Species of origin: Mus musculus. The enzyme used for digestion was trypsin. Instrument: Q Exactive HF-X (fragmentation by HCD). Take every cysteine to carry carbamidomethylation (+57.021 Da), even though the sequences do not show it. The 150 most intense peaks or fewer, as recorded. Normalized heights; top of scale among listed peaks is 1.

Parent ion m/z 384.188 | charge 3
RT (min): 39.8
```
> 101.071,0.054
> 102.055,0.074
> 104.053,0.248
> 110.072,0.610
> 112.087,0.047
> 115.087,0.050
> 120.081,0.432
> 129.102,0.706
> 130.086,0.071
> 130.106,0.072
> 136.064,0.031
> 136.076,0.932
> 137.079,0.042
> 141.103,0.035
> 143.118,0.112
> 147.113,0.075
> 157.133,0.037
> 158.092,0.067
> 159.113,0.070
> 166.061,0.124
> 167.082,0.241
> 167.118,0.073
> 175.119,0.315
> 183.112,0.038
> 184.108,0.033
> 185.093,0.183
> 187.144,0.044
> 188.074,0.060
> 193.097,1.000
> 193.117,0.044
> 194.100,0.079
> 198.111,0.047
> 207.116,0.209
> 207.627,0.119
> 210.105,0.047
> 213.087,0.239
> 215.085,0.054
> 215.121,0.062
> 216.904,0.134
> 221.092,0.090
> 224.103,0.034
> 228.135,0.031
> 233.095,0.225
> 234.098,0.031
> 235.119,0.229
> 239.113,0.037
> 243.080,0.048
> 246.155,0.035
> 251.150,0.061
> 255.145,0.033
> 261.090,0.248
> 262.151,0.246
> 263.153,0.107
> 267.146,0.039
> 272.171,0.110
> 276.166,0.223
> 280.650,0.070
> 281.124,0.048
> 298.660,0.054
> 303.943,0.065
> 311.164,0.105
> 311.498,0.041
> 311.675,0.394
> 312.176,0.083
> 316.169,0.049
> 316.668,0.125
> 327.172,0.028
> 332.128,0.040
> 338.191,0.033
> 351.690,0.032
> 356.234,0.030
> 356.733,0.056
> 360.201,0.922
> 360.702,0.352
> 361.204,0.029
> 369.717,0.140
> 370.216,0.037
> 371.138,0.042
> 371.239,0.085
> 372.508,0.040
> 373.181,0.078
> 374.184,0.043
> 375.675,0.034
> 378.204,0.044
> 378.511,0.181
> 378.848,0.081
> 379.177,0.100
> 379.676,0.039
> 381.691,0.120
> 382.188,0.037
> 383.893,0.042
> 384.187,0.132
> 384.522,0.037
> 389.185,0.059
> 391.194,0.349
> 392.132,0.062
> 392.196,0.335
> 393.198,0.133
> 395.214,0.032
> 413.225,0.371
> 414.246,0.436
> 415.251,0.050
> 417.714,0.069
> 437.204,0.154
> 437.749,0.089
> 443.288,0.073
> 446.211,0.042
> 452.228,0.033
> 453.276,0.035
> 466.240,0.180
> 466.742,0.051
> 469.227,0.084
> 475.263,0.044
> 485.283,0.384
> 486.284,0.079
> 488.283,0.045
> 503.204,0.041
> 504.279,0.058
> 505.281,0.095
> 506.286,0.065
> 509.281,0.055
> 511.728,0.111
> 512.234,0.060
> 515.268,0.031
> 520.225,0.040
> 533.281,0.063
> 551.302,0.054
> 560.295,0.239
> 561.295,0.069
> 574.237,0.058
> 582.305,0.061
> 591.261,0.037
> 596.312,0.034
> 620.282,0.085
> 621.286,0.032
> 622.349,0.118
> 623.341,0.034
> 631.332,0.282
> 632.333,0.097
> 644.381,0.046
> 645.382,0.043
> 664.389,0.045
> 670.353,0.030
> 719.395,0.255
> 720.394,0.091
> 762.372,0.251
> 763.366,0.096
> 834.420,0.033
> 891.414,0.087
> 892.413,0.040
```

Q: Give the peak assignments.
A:
y1+ +R: 175.119
y2+ +T: 276.166
y3+ +H: 413.225
y3++: 207.116
y4+ +F: 560.295
y4++: 280.650
y5+ +A: 631.332
y5++: 316.169
y6+ +M: 762.372
y6++: 381.691
y7+ +E: 891.414
y7++: 446.211
y8++ +M: 511.728
b3+ +KME: 389.185
b4+ +M: 520.225
b5+ +A: 591.261
y1-NH3+: 158.092
y3-H2O+: 395.214
y3-H2O++: 198.111
y7-H2O++: 437.204
b4-NH3+: 503.204
b5-NH3+: 574.237
p-NH3+++: 378.511
p+++: 384.187
internal EMA: 332.128
internal MEM: 392.132
immonium E: 102.055
immonium M: 104.053
immonium H: 110.072
immonium R-NH3: 112.087
immonium F: 120.081
p-NH3+++ iso1: 378.848
p+++ iso1: 384.522
y8++ iso1: 512.234
y4+ iso1: 561.295
y5+ iso1: 632.333
y7+ iso1: 892.413

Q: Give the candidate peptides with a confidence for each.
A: KMEMAFHTR
Confidence in the match: near certain
Further peaks fit a co-eluting peptide: GYPDPHNVPR [z=3] - b2+ 221.092, y2+ 272.171, y3+ 371.239, y4+ 485.283, y6+ 719.395, y7+ 834.420